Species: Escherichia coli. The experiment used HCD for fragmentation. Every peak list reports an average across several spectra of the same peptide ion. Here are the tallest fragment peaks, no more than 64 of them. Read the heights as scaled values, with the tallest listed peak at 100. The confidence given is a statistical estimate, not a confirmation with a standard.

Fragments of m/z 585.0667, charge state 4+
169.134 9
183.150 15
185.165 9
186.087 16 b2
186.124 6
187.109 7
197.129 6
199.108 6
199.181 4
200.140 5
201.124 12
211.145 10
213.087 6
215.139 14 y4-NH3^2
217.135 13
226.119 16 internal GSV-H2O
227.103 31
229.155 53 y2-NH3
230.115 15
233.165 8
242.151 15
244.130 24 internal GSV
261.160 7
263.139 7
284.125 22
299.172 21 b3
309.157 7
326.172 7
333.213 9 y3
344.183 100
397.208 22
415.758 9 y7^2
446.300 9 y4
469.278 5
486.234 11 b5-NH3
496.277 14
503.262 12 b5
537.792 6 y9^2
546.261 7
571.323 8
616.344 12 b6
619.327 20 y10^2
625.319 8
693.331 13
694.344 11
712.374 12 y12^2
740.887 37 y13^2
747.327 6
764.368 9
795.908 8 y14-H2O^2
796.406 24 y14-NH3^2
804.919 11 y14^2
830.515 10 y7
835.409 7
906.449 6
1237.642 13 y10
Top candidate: NALFGIIQGSVYEDLRDISVK [confident]
Chemical formula: C105H169N27O33
Matched intensity: 44%
Cleavages seen: 12 of 20
Species: Escherichia coli
Order not fixed by the main ion series: N1-A2, F4-G5, S10-V11, E13-D14, L15-D17, S19-K21